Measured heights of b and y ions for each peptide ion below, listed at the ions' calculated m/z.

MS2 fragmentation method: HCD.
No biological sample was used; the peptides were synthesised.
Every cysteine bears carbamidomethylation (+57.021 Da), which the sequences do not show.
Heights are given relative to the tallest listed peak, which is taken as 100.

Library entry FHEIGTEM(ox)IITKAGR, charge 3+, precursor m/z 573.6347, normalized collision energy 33
175.119,7.0 "y1"
216.140,3.0 "y4++"
232.140,8.0 "y2"
266.664,8.0 "y5++"
285.135,100.0 "b2"
303.178,21.0 "y3"
323.206,10.0 "y6++"
379.748,4.0 "y7++"
407.690,3.0 "b7++"
414.177,46.0 "b3"
431.272,25.0 "y4"
453.266,10.0 "y8++"
481.208,5.0 "b8++"
517.787,6.0 "y9++"
527.261,7.0 "b4"
532.320,98.0 "y5"
568.311,8.0 "y10++"
584.283,4.0 "b5"
596.821,31.0 "y11++"
645.404,66.0 "y6"
653.363,24.0 "y12++"
685.330,6.0 "b6"
717.885,29.0 "y13++"
758.488,23.0 "y7"
814.373,16.0 "b7"
905.524,6.0 "y8"
961.408,15.0 "b8"
1034.566,3.0 "y9"
1074.492,5.0 "b9"
1135.614,1.0 "y10"
1192.635,4.0 "y11"

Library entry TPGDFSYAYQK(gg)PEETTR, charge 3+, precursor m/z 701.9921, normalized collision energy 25
175.119,3.0 "y1"
199.108,3.0 "b2"
366.680,20.0 "y6++"
371.156,4.0 "b4"
377.214,2.0 "y3"
487.749,15.0 "y7++"
506.257,5.0 "y4"
551.778,4.0 "y8++"
633.310,6.0 "y9++"
635.299,7.0 "y5"
668.828,3.0 "y10++"
686.812,11.0 "b11++"
732.352,100.0 "y6"
768.320,4.0 "b7"
793.876,4.0 "y12++"
839.357,13.0 "b8"
867.410,3.0 "y13++"
953.434,9.0 "y15++"
974.490,17.0 "y7"
1001.961,2.0 "y16++"
1002.420,12.0 "b9"
1102.549,7.0 "y8"
1130.479,9.0 "b10"
1265.612,3.0 "y9"
1372.617,2.0 "b11"

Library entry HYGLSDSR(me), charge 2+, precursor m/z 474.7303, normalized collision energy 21
189.135,2.0 "y1"
276.167,33.0 "y2"
301.130,68.0 "b2"
358.151,2.0 "b3"
391.194,1.0 "y3"
406.201,5.0 "y7++"
471.235,6.0 "b4"
478.226,10.0 "y4"
591.310,5.0 "y5"
648.331,100.0 "y6"
673.294,28.0 "b6"
811.394,52.0 "y7"

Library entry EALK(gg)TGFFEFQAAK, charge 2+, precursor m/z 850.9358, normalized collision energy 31
147.113,11.0 "y1"
201.087,28.0 "b2"
218.150,15.0 "y2"
289.187,22.0 "y3"
314.171,6.0 "b3"
417.246,15.0 "y4"
556.309,12.0 "b4"
564.314,24.0 "y5"
657.357,5.0 "b5"
693.357,16.0 "y6"
694.354,31.0 "y11++"
750.896,12.0 "y12++"
786.414,1.0 "y13++"
840.425,27.0 "y7"
861.446,2.0 "b7"
987.493,16.0 "y8"
1008.515,2.0 "b8"
1044.515,67.0 "y9"
1137.557,1.0 "b9"
1145.563,100.0 "y10"
1284.626,1.0 "b10"
1387.700,11.0 "y11"
1500.785,2.0 "y12"